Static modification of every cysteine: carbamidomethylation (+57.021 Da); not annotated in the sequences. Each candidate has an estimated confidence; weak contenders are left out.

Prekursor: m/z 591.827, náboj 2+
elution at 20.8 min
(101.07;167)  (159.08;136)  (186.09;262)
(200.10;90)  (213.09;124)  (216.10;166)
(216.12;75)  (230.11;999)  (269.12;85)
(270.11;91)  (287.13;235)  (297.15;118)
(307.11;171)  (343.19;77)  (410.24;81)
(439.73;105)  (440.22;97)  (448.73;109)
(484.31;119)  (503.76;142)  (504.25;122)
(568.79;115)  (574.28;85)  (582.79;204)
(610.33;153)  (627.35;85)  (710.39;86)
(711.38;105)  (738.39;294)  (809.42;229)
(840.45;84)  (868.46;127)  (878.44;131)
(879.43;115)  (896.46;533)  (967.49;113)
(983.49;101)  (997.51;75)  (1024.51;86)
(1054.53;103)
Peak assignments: y2 +PN (230.11), y3 +L (343.19), b7 (627.35), b10 +GGV (840.45), y2-NH3 (213.09), y8-NH3 (738.39), b4-H2O (297.15), b5-H2O (410.24), b7-NH3 (610.33), imm(Q) (101.07)
Best match: GGVTIAQGGVLPN
Est. probability: 85%
Lower-ranked matches: none of these, 15%
Mods: none
Molecular formula: C51H87N15O17
Intensity explained: 34%
Cleavages seen: 3 of 12
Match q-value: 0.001
Neutral mass: 1181.639 Da
Specificity: one end was not made by the enzyme
Order not fixed by the main ion series: G1-Q7, G8-V10, P12-N13

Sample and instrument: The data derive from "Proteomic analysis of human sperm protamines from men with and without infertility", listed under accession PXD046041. Organism of origin: Homo sapiens. The sample: material: sperm; extract: acid-extracted protamines, gel bands of protamine 1 and 2. The proteins underwent chymotrypsin digestion. Instrument = Orbitrap Fusion Lumos.